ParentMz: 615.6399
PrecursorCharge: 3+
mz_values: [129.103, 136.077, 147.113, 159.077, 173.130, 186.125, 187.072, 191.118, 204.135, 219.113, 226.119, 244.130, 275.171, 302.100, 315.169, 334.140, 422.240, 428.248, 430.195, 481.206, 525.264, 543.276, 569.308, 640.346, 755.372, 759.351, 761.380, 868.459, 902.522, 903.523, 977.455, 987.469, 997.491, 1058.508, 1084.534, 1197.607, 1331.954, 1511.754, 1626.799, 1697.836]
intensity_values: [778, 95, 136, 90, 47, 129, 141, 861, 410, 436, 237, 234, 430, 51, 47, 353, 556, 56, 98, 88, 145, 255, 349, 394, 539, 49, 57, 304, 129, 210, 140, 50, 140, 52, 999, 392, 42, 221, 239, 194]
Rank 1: FADADKISEIDAFFAGK
Probability correct: 0.99
Could also be: none in contention
Molecular formula: C85H125N19O27
Calculated mass: 1843.8992 Da
Precursor mass error: -0.7 ppm
Explained intensity: 85%
Precursor neutral mass: 1843.898 Da
Order not fixed by the main ion series: A4-K6
Annotation:
- y_10, 1084.53
- a_2, 191.12
- y_1-H2O, 129.10
- y_4, 422.24
- y_7, 755.37
- b_2, 219.11
- y_3, 275.17
- y_2, 204.14
- y_6, 640.35
- y_11, 1197.61
- b_3, 334.14
- y_5, 569.31
- y_8, 868.46
- y_15, 1626.80
- int. DK, 244.13
- y_16, 1697.84
- int. AD, 187.07
- y_9, 997.49
- b_9, 977.46
- y_1, 147.11
- y_2-H2O, 186.13
- int. DADK, 430.20
- int. AD-CO, 159.08
- int. DAFF, 481.21
- b_7, 761.38
- int. ADKI, 428.25
- int. DAD, 302.10
- int. ADK, 315.17

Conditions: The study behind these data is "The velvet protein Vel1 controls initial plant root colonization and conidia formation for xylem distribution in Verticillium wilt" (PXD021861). This one is from Verticillium dahliae JR2. Sample conditions: strain: JR2; material: mycelium; medium: potato dextrose medium; time: 72 h growth; extract: GFP-Trap affinity pull-down. Protein digestion was performed with trypsin. Spectrometer: Q Exactive HF. The peak lists were processed by MaxQuant, which moves fragments of known charge to their 1+ m/z.